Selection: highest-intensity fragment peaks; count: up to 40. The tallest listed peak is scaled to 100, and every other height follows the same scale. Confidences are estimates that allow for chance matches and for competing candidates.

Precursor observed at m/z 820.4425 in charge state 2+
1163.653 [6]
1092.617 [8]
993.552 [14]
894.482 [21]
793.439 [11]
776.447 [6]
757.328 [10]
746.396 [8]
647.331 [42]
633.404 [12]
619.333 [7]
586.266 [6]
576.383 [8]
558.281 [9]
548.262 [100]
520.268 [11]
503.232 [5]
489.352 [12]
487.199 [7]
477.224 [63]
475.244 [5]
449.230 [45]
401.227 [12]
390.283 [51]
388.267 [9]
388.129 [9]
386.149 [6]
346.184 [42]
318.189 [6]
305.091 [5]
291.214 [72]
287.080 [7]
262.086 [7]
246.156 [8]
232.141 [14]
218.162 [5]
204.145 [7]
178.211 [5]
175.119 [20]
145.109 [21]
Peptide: [+144.1021]-SNMAVVTC[+57.0215]GSVVK[+144.1021] - very strong, 99%
Modified residues: an iTRAQ 4-plex tag on the N-terminus, carbamidomethylation on C8 and an iTRAQ 4-plex tag on K13 | Elemental formula: C63[13C]6H122N18[15N]2O21S2 | Calculated monoisotopic mass: 1638.8677 Da | Precursor error: +1.7 ppm | Share of listed intensity explained: 83% | Bonds covered: 12 of 12 | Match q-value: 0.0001 | Taxon: Mus musculus | Peptide ends: one end was not made by the enzyme
Peaks accounted for: 145.109: intact tag, 204.145: a(1), 232.141: b(1), 262.086: internal-TC[+57.0215], 287.080: internal-C[+57.0215]GS-H2O, 291.214: y(1), 305.091: internal-C[+57.0215]GS, 318.189: a(2), 346.184: b(2), 390.283: y(2), 449.230: a(3), 477.224: b(3), 489.352: y(3), 520.268: a(4), 548.262: b(4), 576.383: y(4), 619.333: a(5), 633.404: y(5), 647.331: b(5), 746.396: b(6), 793.439: y(6), 894.482: y(7), 993.552: y(8), 1092.617: y(9), 1163.653: y(10)

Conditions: organism=Mus musculus. The sample: material: sperm; itraq mix: Cmtm4 knockout and wild type. The proteins underwent trypsin digestion. The measurements were made on Q Exactive.